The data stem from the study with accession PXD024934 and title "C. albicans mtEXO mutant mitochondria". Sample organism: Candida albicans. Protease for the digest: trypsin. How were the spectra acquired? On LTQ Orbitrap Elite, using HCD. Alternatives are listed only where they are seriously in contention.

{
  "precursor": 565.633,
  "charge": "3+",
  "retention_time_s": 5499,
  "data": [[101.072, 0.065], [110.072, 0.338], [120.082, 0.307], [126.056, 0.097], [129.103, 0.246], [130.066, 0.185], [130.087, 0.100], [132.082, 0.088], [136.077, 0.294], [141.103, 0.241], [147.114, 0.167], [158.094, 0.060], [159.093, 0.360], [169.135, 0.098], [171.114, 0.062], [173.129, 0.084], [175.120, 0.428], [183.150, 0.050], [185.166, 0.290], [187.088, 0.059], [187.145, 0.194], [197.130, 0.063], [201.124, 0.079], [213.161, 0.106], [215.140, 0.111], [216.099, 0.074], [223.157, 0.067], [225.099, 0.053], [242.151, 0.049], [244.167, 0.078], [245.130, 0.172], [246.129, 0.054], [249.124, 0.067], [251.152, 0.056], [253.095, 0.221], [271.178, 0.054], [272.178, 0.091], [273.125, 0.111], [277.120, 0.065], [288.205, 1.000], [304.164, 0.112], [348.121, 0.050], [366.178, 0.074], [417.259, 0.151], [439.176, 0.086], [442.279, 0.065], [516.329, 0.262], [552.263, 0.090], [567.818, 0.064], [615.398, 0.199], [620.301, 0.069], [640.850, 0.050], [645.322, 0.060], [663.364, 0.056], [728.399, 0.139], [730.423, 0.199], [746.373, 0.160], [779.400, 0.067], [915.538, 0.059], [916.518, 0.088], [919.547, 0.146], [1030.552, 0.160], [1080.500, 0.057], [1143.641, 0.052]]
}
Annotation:
110.072  imm(H)
158.094  y1-NH3
159.093  imm(W)
175.120  y1
272.178  a2
366.178  DHI internal
417.259  y3
439.176  WDH internal
516.329  y4
552.263  b4
615.398  y5
640.850  y10^2
730.423  y6
1030.552  y8
1080.500  b8
1143.641  y9
Likeliest peptide: LWDHINWDVVNKR (very high)
Modifications: none | Elemental formula: C78H115N23O20 | Explained intensity: 30% | Bonds covered: 8 of 12 | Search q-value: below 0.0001 | Protein: Mitochondrial 37S ribosomal protein RSM26 (CAALFM_C504530WA, Q5AK82) | Residues: 246-258 | Organism: Candida albicans